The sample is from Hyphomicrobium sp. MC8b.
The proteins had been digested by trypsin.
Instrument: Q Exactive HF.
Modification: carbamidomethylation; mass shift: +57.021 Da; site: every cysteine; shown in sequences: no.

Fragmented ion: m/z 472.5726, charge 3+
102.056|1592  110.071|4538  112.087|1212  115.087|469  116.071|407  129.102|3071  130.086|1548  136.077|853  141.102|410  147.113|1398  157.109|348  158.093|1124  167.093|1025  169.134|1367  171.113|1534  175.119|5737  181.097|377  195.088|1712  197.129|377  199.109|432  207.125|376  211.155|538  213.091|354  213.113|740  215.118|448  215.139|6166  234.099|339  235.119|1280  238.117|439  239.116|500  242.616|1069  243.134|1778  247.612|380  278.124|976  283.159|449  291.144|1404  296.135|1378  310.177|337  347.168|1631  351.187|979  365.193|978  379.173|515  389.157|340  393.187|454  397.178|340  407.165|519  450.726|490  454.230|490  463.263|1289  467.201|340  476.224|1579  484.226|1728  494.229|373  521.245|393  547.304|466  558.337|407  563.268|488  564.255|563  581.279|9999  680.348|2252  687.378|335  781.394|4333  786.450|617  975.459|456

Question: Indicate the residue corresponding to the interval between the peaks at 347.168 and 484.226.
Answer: The two peaks differ by 137.058; this matches histidine (H), residue mass 137.059.

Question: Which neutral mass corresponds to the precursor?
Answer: 1414.696 Da [(m/z − 1.00728) × 3].

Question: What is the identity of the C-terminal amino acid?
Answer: R, arginine.

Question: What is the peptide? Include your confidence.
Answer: IEPTGHTVPHGDR - secure

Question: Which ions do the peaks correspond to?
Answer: imm E (102.056), imm H (110.071), imm R-NH3 (112.087), y1-H2O (157.109), y1-NH3 (158.093), int. GH-CO (167.093), int. VP-CO (169.134), int. PT-CO (171.113), y1 (175.119), int. PT-H2O (181.097), int. GH (195.088), int. VP (197.129), int. PT (199.109), int. PH-CO (207.125), a2 (215.139), int. PH (235.119), int. HT (239.116), y4 2+ (242.616), b2 (243.134), int. TGH-H2O (278.124), y5 2+ (291.144), int. TGH (296.135), y3 (347.168), int. PTGH (393.187), int. PHGD (407.165), y8-H2O 2+ (450.726), y4-NH3 (467.201), y4 (484.226), y5-H2O (563.268), y5-NH3 (564.255), y5 (581.279), y6 (680.348), y7 (781.394)

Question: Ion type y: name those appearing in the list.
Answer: y1, y3, y4, y5, y6 and y7.

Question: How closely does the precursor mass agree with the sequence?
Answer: The m/z calculates to 472.5724, so the error is +0.5 ppm.

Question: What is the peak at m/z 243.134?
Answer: m/z: 243.134 | Ion: b2 | Description: the first 2 residues (IE), charge 1+

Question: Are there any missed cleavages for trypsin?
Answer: The peptide contains none.